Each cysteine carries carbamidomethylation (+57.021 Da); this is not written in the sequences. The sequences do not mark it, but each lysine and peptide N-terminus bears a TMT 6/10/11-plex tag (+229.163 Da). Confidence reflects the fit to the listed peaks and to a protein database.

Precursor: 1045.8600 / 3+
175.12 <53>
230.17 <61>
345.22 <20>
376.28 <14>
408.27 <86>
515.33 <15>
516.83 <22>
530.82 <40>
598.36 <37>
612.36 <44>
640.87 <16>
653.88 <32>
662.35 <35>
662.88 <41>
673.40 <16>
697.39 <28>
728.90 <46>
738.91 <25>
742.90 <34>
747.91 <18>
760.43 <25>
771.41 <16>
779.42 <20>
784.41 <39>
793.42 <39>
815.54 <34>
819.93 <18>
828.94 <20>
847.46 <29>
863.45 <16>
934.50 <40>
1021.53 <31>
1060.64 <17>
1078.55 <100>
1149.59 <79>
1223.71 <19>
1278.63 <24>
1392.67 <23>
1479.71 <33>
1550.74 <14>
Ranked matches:
1. LKDSGTYTCTASNEAGSSSSSAAVAVR (prob. 99%)
Mods: only the fixed ones
Explained intensity: 79%
Backbone bonds with an ion: 19 of 26
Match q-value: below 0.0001
Protein match: Titin (Ttn, A2ASS6)
Protein's organism: Mus musculus
Measured neutral mass: 3134.558 Da
Peak identities: y1 = 175.12, cleaved tag = 230.17, y3 = 345.22, b3++ = 408.27, y5 = 515.33, b6++ = 530.82, b7++ = 612.36, b8-H2O++ = 653.88, b8++ = 662.88, y7 = 673.40, b9++ = 742.90, y8 = 760.43, b10-H2O++ = 784.41, b10++ = 793.42, b3 = 815.54, b11-H2O++ = 819.93, b11++ = 828.94, y9 = 847.46, b12-H2O++ = 863.45, y10 = 934.50, y11 = 1021.53, b6 = 1060.64, y12 = 1078.55, y13 = 1149.59, b7 = 1223.71, y14 = 1278.63, y15 = 1392.67, y16 = 1479.71, y17 = 1550.74

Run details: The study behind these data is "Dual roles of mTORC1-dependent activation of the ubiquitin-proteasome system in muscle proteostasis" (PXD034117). This sample is of Mus musculus origin. The sample: material: skeletal muscle. Proteolytic enzyme: trypsin. The experiment used Q Exactive HF as its mass spectrometer.